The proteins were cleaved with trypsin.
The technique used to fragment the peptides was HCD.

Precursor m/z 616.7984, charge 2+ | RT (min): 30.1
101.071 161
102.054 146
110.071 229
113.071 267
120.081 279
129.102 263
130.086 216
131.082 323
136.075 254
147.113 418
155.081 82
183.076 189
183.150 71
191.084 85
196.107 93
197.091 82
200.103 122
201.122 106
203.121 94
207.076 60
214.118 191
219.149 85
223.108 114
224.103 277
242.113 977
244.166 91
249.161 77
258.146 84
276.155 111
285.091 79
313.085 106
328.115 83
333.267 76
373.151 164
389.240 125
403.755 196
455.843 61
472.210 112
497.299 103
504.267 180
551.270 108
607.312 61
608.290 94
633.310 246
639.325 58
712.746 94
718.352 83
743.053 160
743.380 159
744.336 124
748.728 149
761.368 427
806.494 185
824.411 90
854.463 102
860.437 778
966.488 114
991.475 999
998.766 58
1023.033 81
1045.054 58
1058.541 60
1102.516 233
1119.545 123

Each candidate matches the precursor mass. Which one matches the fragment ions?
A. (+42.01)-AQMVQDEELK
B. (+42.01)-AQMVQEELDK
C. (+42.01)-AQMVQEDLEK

Candidate C. How many b and y ions match? 9 for A, 9 for B and 11 for C.

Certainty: almost certain, 99%
Fragment annotation: 991.48 y8; 242.11 b2; 860.44 y7; 761.37 y6; 147.11 y1; 224.10 b2-H2O; 129.10 y1-H2O; 633.31 y5; 1102.52 y9-NH3; 130.09 y1-NH3; 214.12 a2; 504.27 y4; 373.15 b3; 101.07 Q immonium; 102.05 E immonium; 389.24 y3; 744.34 y6-NH3; 1119.55 y9; 276.16 y2; 551.27 y9-H2O++; 258.15 y2-H2O